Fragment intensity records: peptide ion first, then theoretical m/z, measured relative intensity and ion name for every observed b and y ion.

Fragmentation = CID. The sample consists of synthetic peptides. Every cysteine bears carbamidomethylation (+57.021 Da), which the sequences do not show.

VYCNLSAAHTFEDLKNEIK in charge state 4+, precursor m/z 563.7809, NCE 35
BEGIN PEAKS
195.123 : 1 y3^2
211.131 : 1 y5^3
252.145 : 1 y4^2
260.197 : 18 y2
263.139 : 31 b2
287.168 : 1 y7^3
316.192 : 1 y5^2
330.182 : 1 y8^3
372.734 : 88 y6^2
379.205 : 1 y9^3
389.239 : 3 y3
423.170 : 12 b3
430.248 : 4 y7^2
458.574 : 6 y11^3
482.253 : 4 y12^3
494.769 : 3 y8^2
503.282 : 5 y4
505.932 : 14 y13^3
508.735 : 3 b9^2
534.942 : 22 y14^3
537.213 : 3 b4
572.637 : 3 y15^3
610.651 : 39 y16^3
618.827 : 7 y10^2
621.961 : 3 b16^3
631.377 : 4 y5
650.297 : 9 b5
663.995 : 3 y17^3
687.357 : 6 y11^2
697.314 : 2 b12^2
718.349 : 100 y18^3
722.875 : 9 y12^2
737.329 : 3 b6
754.827 : 43 b13^2
758.394 : 14 y13^2
801.910 : 32 y14^2
808.366 : 2 b7
858.452 : 15 y15^2
859.488 : 9 y7
875.417 : 1 b15^2
879.403 : 1 b8
915.473 : 10 y16^2
932.438 : 1 b16^2
988.531 : 1 y8
995.489 : 1 y17^2
996.960 : 1 b17^2
1016.462 : 1 b9
1053.502 : 1 b18^2
1117.510 : 1 b10
1135.599 : 1 y9
1264.578 : 1 b11
END PEAKS

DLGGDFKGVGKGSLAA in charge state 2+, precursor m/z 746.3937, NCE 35
BEGIN PEAKS
229.118 : 7 b2
274.176 : 3 y3
286.140 : 3 b3
343.161 : 8 b4
361.208 : 2 y4
380.222 : 2 y9^2
418.230 : 4 y5
444.269 : 5 y10^2
445.224 : 4 b9^2
458.188 : 18 b5
517.803 : 14 y11^2
546.325 : 8 y6
566.293 : 8 b12^2
575.317 : 11 y12^2
603.346 : 52 y7
605.257 : 22 b6
632.338 : 54 y14^2
666.351 : 32 b14^2
688.880 : 81 y15^2
701.870 : 100 b15^2
702.414 : 66 y8
733.352 : 18 b7
759.436 : 47 y9
790.373 : 10 b8
887.531 : 22 y10
889.441 : 59 b9
946.463 : 15 b10
1034.599 : 38 y11
1074.558 : 23 b11
1131.579 : 7 b12
1149.626 : 5 y12
1206.648 : 6 y13
1218.611 : 6 b13
1263.669 : 10 y14
1331.695 : 1 b14
1376.753 : 1 y15
1402.733 : 1 b15
END PEAKS

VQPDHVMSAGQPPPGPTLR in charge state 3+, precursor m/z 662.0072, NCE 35
BEGIN PEAKS
195.129 : 1 y3^2
228.134 : 3 b2
272.166 : 1 y5^2
288.203 : 1 y2
320.692 : 3 y6^2
325.187 : 1 b3
369.219 : 10 y7^2
389.251 : 1 y3
404.195 : 1 b7^2
417.745 : 100 y8^2
440.214 : 1 b4
447.711 : 1 b8^2
481.775 : 1 y9^2
483.229 : 1 b9^2
486.303 : 1 y4
510.285 : 1 y10^2
511.740 : 2 b10^2
543.325 : 1 y5
545.804 : 1 y11^2
575.769 : 44 b11^2
577.273 : 4 b5
589.320 : 2 y12^2
624.296 : 13 b12^2
640.378 : 7 y6
654.840 : 1 y13^2
672.822 : 1 b13^2
676.341 : 1 b6
704.374 : 1 y14^2
721.348 : 1 b14^2
737.430 : 11 y7
749.859 : 1 b15^2
772.904 : 1 y15^2
798.385 : 1 b16^2
807.382 : 1 b7
834.483 : 41 y8
848.909 : 1 b17^2
878.944 : 20 y17^2
894.414 : 1 b8
905.451 : 2 b18^2
962.542 : 1 y9
965.451 : 2 b9
1019.563 : 1 y10
1022.472 : 2 b10
1090.600 : 1 y11
1150.531 : 27 b11
1177.632 : 1 y12
END PEAKS

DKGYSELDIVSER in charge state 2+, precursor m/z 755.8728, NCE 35
BEGIN PEAKS
244.129 : 5 b2
301.151 : 3 b3
304.162 : 2 y2
391.194 : 23 y3
397.190 : 1 b7^2
416.232 : 1 y7^2
464.214 : 14 b4
490.262 : 25 y4
511.245 : 1 b9^2
524.269 : 1 y9^2
551.246 : 4 b5
603.346 : 54 y5
604.296 : 14 b11^2
634.312 : 1 y11^2
680.289 : 11 b6
698.359 : 73 y12^2
718.373 : 41 y6
793.373 : 14 b7
831.457 : 42 y7
908.400 : 28 b8
960.500 : 32 y8
1021.484 : 9 b9
1047.532 : 100 y9
1120.552 : 15 b10
1207.584 : 2 b11
1210.595 : 25 y10
1267.616 : 92 y11
1336.627 : 4 b12
END PEAKS

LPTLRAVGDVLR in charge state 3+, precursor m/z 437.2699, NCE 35
BEGIN PEAKS
175.119 : 1 y1
194.139 : 1 y3^2
211.144 : 12 b2
251.653 : 1 y4^2
280.164 : 1 y5^2
288.203 : 3 y2
291.192 : 1 b5^2
312.192 : 1 b3
326.711 : 1 b6^2
329.698 : 1 y6^2
365.216 : 1 y7^2
376.245 : 9 b7^2
387.271 : 8 y3
404.756 : 1 b8^2
425.276 : 4 b4
443.267 : 3 y8^2
462.269 : 1 b9^2
499.809 : 9 y9^2
502.298 : 2 y4
511.803 : 1 b10^2
550.333 : 94 y10^2
559.320 : 12 y5
568.345 : 1 b11^2
581.377 : 1 b5
598.859 : 100 y11^2
652.414 : 1 b6
658.388 : 1 y6
729.425 : 1 y7
751.482 : 1 b7
808.504 : 1 b8
923.531 : 1 b9
1022.599 : 1 b10
END PEAKS

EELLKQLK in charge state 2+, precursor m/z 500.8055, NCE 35
BEGIN PEAKS
147.113 : 11 y1
259.092 : 32 b2
260.197 : 16 y2
307.181 : 1 b5^2
315.221 : 6 y5^2
371.763 : 100 y6^2
372.177 : 100 b3
388.255 : 39 y3
427.753 : 24 b7^2
436.284 : 52 y7^2
485.261 : 15 b4
516.350 : 69 y4
613.356 : 5 b5
629.434 : 59 y5
741.414 : 12 b6
742.519 : 76 y6
854.498 : 54 b7
871.561 : 3 y7
END PEAKS

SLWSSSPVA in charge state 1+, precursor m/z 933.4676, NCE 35
BEGIN PEAKS
286.176 : 13 y3
373.208 : 20 y4
387.203 : 3 b3
460.240 : 5 y5
474.235 : 15 b4
547.272 : 11 y6
561.267 : 5 b5
648.299 : 69 b6
733.352 : 91 y7
745.352 : 6 b7
844.420 : 100 b8
846.436 : 2 y8
END PEAKS

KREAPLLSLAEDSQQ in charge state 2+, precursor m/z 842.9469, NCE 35
BEGIN PEAKS
275.135 : 3 y2
285.203 : 4 b2
362.167 : 13 y3
414.246 : 7 b3
448.272 : 2 b8^2
477.194 : 7 y4
485.283 : 28 b4
504.814 : 3 b9^2
540.332 : 4 b10^2
582.336 : 4 b5
604.854 : 8 b11^2
606.237 : 10 y5
662.367 : 31 b12^2
677.274 : 30 y6
695.420 : 40 b6
705.883 : 20 b13^2
769.912 : 95 b14^2
778.899 : 23 y14^2
790.358 : 20 y7
808.504 : 100 b7
877.390 : 36 y8
895.536 : 25 b8
990.474 : 14 y9
1008.620 : 68 b9
1079.657 : 57 b10
1103.558 : 2 y10
1200.611 : 27 y11
1208.700 : 46 b11
1271.648 : 8 y12
1323.727 : 83 b12
1400.690 : 3 y13
1410.759 : 16 b13
1538.817 : 9 b14
1556.792 : 6 y14
END PEAKS